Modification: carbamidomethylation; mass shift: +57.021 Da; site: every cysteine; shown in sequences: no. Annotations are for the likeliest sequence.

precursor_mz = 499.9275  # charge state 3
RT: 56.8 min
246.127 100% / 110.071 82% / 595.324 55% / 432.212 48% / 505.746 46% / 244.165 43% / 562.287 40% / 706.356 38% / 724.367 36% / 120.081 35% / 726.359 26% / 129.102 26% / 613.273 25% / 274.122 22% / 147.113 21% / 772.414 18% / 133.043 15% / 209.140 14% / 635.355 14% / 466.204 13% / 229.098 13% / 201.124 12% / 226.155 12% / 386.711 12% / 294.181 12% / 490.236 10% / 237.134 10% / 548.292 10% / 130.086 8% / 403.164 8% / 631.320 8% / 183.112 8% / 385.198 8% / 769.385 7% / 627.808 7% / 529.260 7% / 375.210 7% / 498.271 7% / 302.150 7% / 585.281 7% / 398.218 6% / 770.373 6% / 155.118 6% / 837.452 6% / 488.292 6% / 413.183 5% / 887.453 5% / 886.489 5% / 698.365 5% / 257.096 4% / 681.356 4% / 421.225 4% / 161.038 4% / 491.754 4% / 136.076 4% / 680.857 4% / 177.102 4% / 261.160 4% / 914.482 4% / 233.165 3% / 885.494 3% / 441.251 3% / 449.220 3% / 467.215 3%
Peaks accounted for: 147.11: y1+ +K | 244.17: y2+ +P | 375.21: y3+ +M | 488.29: y4+ +L | 635.36: y5+ +F | 772.41: y6+ +H | 386.71: y6++ | 885.49: y7+ +L | 631.32: y10++ +DNF | 680.86: y11++ +V | 237.13: b2+ +HV | 466.20: b4+ +DN | 613.27: b5+ +F | 726.36: b6+ +L | 432.21: b7++ +H | 505.75: b8++ +F | 562.29: b9++ +L | 627.81: b10++ +M | 129.10: y1-H2O+ | 130.09: y1-NH3+ | 226.16: y2-H2O+ | 209.14: a2+ | 585.28: a5+ | 698.37: a6+ | 233.17: int(FL-CO) | 261.16: int(FL) | 398.22: int(FLH) | 529.26: int(HFLM) | 110.07: immonium H | 120.08: immonium F | 681.36: y11++ isotope
Matches:
#1 HVDNFLHFLMPK [0.99]
PTMs: none
Calculated monoisotopic mass: 1496.7598 Da
Precursor error: +0.6 ppm
Cleavages seen: 10 of 11
Measured neutral mass: 1496.761 Da

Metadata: The sample derives from Scophthalmus maximus. Conditions of this sample: material: liver lipid droplets; time: 48 hours post-injection; treatment: PBS injection (control). Protease for the digest: trypsin. Setup: Q Exactive HF, HCD.